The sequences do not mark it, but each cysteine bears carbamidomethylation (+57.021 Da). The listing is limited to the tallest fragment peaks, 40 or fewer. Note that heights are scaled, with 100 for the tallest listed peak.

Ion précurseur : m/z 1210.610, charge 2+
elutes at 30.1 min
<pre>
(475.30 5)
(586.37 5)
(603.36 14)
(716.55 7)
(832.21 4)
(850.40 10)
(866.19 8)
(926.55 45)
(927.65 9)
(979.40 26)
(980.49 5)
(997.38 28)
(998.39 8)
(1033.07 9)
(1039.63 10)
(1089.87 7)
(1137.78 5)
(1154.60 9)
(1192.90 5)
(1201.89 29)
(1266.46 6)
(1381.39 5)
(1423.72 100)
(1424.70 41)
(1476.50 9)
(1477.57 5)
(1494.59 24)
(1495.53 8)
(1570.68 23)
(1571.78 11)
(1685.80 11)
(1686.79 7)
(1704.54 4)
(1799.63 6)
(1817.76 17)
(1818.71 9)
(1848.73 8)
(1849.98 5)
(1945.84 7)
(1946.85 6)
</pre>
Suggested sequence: ELLSEYDFPGDDLPLIQGSALK
Match probability: 0.99
PTMs: none
Elemental formula: C110H170N24O37
Monoisotopic mass: 2419.2159 Da
Share of listed intensity explained: 86%
Bonds covered: 11 of 21
Observed mass: 2419.205 Da
Stretches of unproven order: E1-L3, S4-E5, P9-D11, P14-L15, G18-K22
Fragment assignments: 475.30 is y5, 586.37 is y6-NH3, 603.36 is y6, 716.55 is y7, 832.21 is b7-H2O, 850.40 is b7, 926.55 is y9, 927.65 is y9 iso1, 979.40 is b8-H2O, 980.49 is b8-H2O iso1, 997.38 is b8, 998.39 is b8 iso1, 1033.07 is y19 2+, 1039.63 is y10, 1154.60 is y11, 1266.46 is b11, 1381.39 is b12, 1423.72 is y14, 1424.70 is y14 iso1, 1476.50 is b13-H2O, 1494.59 is b13, 1495.53 is b13 iso1, 1570.68 is y15, 1571.78 is y15 iso1, 1685.80 is y16, 1817.76 is b16, 1818.71 is b16 iso1, 1848.73 is y17, 1945.84 is b17, 1946.85 is b17 iso1

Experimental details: Digestion was done with trypsin. MS instrument: LTQ Orbitrap | fragmentation: CID. Fragment masses are of low resolution, good to about 0.5 m/z.